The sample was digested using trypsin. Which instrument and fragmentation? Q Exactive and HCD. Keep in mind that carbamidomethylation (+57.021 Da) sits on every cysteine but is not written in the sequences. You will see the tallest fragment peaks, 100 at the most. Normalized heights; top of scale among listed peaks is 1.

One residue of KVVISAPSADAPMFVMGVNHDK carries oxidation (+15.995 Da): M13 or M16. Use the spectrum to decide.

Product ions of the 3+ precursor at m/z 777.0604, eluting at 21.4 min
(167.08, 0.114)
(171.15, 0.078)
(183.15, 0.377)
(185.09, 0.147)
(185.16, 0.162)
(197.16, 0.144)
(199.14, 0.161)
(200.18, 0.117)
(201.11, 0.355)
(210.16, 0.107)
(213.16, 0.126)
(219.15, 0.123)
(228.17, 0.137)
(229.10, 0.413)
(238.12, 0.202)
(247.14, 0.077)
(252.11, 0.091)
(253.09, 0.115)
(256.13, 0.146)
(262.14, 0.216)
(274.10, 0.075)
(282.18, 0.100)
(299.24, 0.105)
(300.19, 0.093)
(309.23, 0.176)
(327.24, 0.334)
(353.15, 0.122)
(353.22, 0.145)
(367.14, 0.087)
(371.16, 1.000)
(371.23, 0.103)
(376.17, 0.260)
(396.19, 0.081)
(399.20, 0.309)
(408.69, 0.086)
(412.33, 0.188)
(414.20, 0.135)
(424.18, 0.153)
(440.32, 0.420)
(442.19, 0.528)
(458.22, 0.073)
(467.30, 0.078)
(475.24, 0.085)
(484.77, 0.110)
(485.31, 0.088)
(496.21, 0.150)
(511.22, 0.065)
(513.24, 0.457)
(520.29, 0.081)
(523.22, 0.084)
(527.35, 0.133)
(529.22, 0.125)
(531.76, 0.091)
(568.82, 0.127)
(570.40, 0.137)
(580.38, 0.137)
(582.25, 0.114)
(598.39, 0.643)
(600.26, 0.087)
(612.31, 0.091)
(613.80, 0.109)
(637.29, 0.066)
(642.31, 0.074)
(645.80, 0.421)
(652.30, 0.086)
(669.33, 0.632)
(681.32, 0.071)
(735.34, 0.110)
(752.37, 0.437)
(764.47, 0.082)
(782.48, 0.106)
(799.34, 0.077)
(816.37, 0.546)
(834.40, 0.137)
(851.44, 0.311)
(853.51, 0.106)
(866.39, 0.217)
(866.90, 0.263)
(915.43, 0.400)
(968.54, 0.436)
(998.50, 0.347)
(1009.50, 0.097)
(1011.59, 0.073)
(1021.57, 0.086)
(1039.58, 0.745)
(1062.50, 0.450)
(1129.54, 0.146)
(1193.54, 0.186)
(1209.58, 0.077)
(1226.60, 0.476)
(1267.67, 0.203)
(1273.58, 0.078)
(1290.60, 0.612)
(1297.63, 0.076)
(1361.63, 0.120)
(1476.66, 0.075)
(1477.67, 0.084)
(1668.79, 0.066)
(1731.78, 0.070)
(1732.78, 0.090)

It is on M16, making the peptide KVVISAPSADAPMFVM[+15.9949]GVNHDK. With the modification on M16 there is a fit to y7 at 816.37, y8 at 915.43 and y9 at 1062.50; with it on M13 there is not.

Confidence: very high
Ions assigned:
262.14 y2
399.20 y3
513.24 y4
612.31 y5
669.33 y6
816.37 y7
408.69 y7 2+
915.43 y8
458.22 y8 2+
1062.50 y9
531.76 y9 2+
1193.54 y10
1290.60 y11
645.80 y11 2+
1361.63 y12
681.32 y12 2+
1476.66 y13
1731.78 y16
866.39 y16 2+
228.17 b2
327.24 b3
440.32 b4
527.35 b5
598.39 b6
782.48 b8
853.51 b9
968.54 b10
484.77 b10 2+
1039.58 b11
520.29 b11 2+
568.82 b12 2+
1267.67 b13
496.21 y4-NH3
652.30 y6-NH3
752.37 y7-CH4SO
799.34 y7-NH3
851.44 y8-CH4SO
998.50 y9-CH4SO
1129.54 y10-CH4SO
1226.60 y11-CH4SO
1273.58 y11-NH3
613.80 y11-CH4SO 2+
637.29 y11-NH3 2+
1297.63 y12-CH4SO
834.40 y16-CH4SO 2+
210.16 b2-H2O
309.23 b3-H2O
580.38 b6-H2O
764.47 b8-H2O
1021.57 b11-H2O
200.18 a2
299.24 a3
412.33 a4
570.40 a6
1011.59 a11
167.08 internal PS-H2O
171.15 internal VV-CO
185.09 internal PS
185.16 internal VI-CO
199.14 internal VV
201.11 internal PM-CO
213.16 internal VI
219.15 internal FV-CO
229.10 internal PM
238.12 internal SAP-H2O
247.14 internal FV
252.11 internal NH
253.09 internal HD
256.13 internal SAP
274.10 internal SAD
282.18 internal VIS-H2O
300.19 internal VIS
367.14 internal NHD
371.16 internal PSAD
371.23 internal VISA
376.17 internal PMF
442.19 internal PSADA
475.24 internal PMFV
866.90 y16 2+ isotope
1477.67 y13 isotope
1732.78 y16 isotope